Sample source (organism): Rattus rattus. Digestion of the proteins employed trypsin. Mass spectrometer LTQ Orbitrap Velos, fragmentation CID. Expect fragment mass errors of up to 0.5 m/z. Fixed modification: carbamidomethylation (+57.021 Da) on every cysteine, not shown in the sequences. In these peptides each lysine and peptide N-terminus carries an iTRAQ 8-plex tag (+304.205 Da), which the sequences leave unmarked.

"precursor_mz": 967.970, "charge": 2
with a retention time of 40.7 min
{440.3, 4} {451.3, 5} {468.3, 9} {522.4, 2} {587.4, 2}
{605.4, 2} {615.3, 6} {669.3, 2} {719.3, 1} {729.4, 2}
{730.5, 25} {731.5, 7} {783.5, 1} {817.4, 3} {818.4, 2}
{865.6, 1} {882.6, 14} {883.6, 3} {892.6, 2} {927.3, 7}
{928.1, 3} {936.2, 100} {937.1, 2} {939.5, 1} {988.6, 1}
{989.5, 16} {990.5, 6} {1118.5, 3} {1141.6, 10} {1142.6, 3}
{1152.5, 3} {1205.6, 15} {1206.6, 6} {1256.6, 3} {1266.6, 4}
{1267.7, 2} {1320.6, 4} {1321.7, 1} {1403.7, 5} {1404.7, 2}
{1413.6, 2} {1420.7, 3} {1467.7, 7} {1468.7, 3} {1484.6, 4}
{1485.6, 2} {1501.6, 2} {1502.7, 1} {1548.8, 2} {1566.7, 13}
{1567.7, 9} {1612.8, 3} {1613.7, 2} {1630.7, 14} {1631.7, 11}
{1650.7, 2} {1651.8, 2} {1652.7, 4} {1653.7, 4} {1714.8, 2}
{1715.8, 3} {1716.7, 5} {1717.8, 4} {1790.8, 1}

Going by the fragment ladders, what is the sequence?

Precursor record: m/z 967.970 | charge 2+ | neutral mass 1933.925 Da.

Beginning at water plus a proton (19.018), read the y ions from the C-terminus:
y1 451.3: +432.3 = K(+304.21)
y2 522.4: +71.1 = A
y4 783.5: +261.1 = a gap, perhaps C(+57.02) + T, or F + N, or M(+15.99) + N
y? 1118.5: +335.0 = an unresolved gap
y? 1205.6: +87.1 = S
y? 1320.6: +115.0 = D
From the final y ion to the whole peptide (MH+): 614.3 = a gap, perhaps F + Y, or M(+15.99) + Y, after taking off the terminal +304.21

b ladder, starting at 1.007 for a proton, read from the N-terminus:
b1 468.3: +467.3 = Y with the terminal +304.21
b2 615.3: +147.0 = F
b3 730.5: +115.2 = D
b4 817.4: +86.9 = S
b6 989.5: +172.1 = a gap, perhaps A + T, or D + G
b7 1152.5: +163.0 = Y
b8 1266.6: +114.1 = N
b9 1413.6: +147.0 = a gap consistent with F, or M(+15.99)
b10 1484.6: +71.0 = A
Last b ion to whole peptide (MH+, less water): 432.3 = K(+304.21)

What the steps support is YFDS[172.1 Da]YN[147.0 Da]AK; they leave the rest open.

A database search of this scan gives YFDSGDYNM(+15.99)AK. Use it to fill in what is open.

GD weighs 172.048, for the gap of 172.1.
M(+15.99) weighs 147.035, for the gap of 147.0.
Peptide mass: 1933.934 Da (calculated).

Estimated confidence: 99%
Ion assignments: 440.3 a1; 451.3 y1; 468.3 b1; 522.4 y2; 615.3 b2; 730.5 b3; 731.5 b3+i; 783.5 y4; 817.4 b4; 818.4 b4+i; 989.5 b6; 990.5 b6+i; 1118.5 y7; 1152.5 b7; 1205.6 y8; 1206.6 y8+i; 1266.6 b8; 1267.7 b8+i; 1320.6 y9; 1321.7 y9+i; 1413.6 b9; 1484.6 b10; 1485.6 b10+i